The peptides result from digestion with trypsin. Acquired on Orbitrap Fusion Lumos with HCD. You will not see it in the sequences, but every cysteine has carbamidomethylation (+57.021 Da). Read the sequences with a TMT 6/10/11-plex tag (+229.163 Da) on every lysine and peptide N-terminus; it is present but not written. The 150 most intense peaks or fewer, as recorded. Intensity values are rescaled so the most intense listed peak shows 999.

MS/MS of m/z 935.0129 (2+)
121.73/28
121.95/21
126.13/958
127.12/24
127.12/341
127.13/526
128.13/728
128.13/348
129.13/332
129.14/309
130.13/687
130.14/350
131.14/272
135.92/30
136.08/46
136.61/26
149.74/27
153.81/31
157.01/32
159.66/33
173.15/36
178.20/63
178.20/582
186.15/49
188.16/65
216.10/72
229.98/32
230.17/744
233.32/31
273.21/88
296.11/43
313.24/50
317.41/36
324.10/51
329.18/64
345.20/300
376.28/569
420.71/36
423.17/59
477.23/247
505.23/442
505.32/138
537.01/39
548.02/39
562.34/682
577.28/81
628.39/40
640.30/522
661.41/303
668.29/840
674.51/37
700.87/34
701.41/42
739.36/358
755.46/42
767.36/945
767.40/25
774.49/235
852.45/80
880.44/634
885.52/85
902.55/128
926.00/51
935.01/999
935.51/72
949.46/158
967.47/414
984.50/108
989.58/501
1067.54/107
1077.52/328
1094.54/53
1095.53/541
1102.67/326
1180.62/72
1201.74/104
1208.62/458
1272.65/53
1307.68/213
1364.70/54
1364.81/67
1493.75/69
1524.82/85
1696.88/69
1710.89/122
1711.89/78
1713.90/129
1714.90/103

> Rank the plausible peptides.
DCYVLSQLVGEK - near certain, 99%

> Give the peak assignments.
376.28 → y1 +K
505.32 → y2 +E
562.34 → y3 +G
661.41 → y4 +V
774.49 → y5 +L
902.55 → y6 +Q
989.58 → y7 +S
1102.67 → y8 +L
1201.74 → y9 +V
1524.82 → y11 +CY
345.20 → b1 +D
505.23 → b2 +C
668.29 → b3 +Y
767.36 → b4 +V
880.44 → b5 +L
967.47 → b6 +S
1095.53 → b7 +Q
1208.62 → b8 +L
1307.68 → b9 +V
1364.70 → b10 +G
1493.75 → b11 +E
885.52 → y6-NH3
949.46 → b6-H2O
1077.52 → b7-H2O
477.23 → a2
640.30 → a3
739.36 → a4
852.45 → a5
1067.54 → a7
1180.62 → a8
926.00 → prec-H2O 2+
935.01 → prec 2+
216.10 → internal SQ
296.11 → internal CY-CO
324.10 → internal CY
329.18 → internal LSQ
423.17 → internal CYV
136.08 → imm Y
230.17 → cleaved tag
126.13 → reporter
127.12 → reporter
127.12 → reporter
127.13 → reporter
128.13 → reporter
128.13 → reporter
129.13 → reporter
129.14 → reporter
130.13 → reporter
130.14 → reporter
131.14 → reporter
935.51 → prec 2+ isotope